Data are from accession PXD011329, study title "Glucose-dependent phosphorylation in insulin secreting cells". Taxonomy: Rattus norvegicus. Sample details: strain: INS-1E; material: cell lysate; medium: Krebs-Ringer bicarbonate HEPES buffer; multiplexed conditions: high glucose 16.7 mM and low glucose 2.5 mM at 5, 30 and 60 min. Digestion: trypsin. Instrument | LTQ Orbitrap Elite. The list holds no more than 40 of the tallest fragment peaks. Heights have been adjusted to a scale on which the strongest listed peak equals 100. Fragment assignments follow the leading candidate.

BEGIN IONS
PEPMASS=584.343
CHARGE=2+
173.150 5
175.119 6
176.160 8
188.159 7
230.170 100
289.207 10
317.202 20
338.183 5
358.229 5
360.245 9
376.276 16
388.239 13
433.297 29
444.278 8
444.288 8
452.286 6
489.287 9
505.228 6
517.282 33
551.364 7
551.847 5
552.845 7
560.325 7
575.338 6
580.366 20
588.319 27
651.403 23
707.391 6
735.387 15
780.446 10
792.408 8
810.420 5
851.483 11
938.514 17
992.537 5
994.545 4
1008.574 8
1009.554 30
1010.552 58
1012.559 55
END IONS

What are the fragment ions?
230.170 intact tag, 289.207 a1, 317.202 b1, 360.245 a2, 376.276 y1, 388.239 b2, 433.297 y2, 489.287 a3, 517.282 b3, 560.325 a4, 575.338 p-H2O^2+, 580.366 y3, 588.319 b4, 651.403 y4, 707.391 a5, 735.387 b5, 780.446 y5, 792.408 b6, 851.483 y6

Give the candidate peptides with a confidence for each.
[TMT6plex]-SAEAFGK[TMT6plex] (very high)